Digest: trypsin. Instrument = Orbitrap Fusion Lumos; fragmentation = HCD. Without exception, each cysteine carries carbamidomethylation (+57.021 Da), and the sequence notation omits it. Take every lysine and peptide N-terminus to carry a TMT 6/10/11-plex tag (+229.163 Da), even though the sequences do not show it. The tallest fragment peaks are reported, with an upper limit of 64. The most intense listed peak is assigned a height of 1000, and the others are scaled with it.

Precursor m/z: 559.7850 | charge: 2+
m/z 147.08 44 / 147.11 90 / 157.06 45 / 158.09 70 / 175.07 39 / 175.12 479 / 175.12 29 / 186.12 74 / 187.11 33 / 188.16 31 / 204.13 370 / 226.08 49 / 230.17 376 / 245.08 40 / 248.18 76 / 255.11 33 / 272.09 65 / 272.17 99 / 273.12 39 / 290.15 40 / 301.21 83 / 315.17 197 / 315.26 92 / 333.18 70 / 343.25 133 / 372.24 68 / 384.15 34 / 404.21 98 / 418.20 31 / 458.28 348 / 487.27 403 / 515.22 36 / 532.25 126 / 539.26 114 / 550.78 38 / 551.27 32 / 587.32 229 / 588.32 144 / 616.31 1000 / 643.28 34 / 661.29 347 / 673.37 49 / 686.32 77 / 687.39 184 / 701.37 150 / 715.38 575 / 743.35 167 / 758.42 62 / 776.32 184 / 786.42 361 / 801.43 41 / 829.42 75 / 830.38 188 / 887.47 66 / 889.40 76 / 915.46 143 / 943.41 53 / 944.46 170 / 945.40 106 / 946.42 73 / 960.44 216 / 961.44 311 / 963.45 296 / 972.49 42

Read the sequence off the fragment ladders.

The precursor at m/z 559.7850, charge 2+, has a neutral mass of 1117.555 Da.

Here is the y series, read from the C-terminus and starting from water plus a proton (19.018):
y1 175.12: +156.10 = R
y2 290.15: +115.03 = D
y3 418.20: +128.05 = Q
y4 532.25: +114.05 = N
y5 661.29: +129.04 = E
y6 776.32: +115.03 = D
MH+ minus the last y ion: 342.24 = L/I with the terminal +229.16

b series read N-terminus first; origin at a proton (1.007):
b1 343.25: +342.24 = L/I with the terminal +229.16
b2 458.28: +115.03 = D
b3 587.32: +129.04 = E
b4 701.37: +114.05 = N
b5 829.42: +128.05 = Q
b6 944.46: +115.04 = D
Mass difference, last b ion to MH+ minus H2O: 156.09 = R

IDENQDR matches; calculated mass 1117.557 Da. The ladders do not distinguish L from I.

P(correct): 99%
Annotated peaks: 158.09 = y1-NH3, 175.12 = y1, 230.17 = intact tag, 273.12 = y2-NH3, 290.15 = y2, 315.26 = a1, 343.25 = b1, 418.20 = y3, 458.28 = b2, 515.22 = y4-NH3, 532.25 = y4, 550.78 = precursor-H2O++, 551.27 = precursor-NH3++, 587.32 = b3, 643.28 = y5-H2O, 661.29 = y5, 673.37 = a4, 701.37 = b4, 776.32 = y6, 801.43 = a5, 829.42 = b5, 944.46 = b6